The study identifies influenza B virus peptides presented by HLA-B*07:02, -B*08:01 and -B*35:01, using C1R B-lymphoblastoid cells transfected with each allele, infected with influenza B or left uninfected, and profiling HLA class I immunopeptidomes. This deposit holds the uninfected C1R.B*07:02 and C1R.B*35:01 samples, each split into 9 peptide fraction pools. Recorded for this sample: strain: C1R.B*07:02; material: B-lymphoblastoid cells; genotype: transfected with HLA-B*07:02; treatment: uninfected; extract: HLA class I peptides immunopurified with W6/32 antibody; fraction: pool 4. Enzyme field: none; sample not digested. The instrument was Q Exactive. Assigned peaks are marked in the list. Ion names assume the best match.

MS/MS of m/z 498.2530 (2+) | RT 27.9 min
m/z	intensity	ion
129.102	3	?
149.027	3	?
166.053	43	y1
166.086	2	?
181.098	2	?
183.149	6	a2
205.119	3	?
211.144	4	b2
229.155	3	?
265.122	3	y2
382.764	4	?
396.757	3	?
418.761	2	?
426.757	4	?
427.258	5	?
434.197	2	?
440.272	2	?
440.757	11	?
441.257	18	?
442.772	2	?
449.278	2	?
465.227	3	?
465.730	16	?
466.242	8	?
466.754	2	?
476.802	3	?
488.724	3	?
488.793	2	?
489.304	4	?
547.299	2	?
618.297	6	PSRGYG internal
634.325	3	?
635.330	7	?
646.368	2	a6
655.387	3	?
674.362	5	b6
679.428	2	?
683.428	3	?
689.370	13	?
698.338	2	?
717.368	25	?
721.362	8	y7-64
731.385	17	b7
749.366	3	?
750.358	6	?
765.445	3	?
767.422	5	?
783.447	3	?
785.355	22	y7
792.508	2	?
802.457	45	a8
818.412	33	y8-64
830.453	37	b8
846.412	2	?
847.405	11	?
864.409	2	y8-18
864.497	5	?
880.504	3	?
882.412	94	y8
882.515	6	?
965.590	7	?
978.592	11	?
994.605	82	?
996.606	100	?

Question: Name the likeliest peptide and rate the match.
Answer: LPSRGYGVM(ox) [confident, 99%]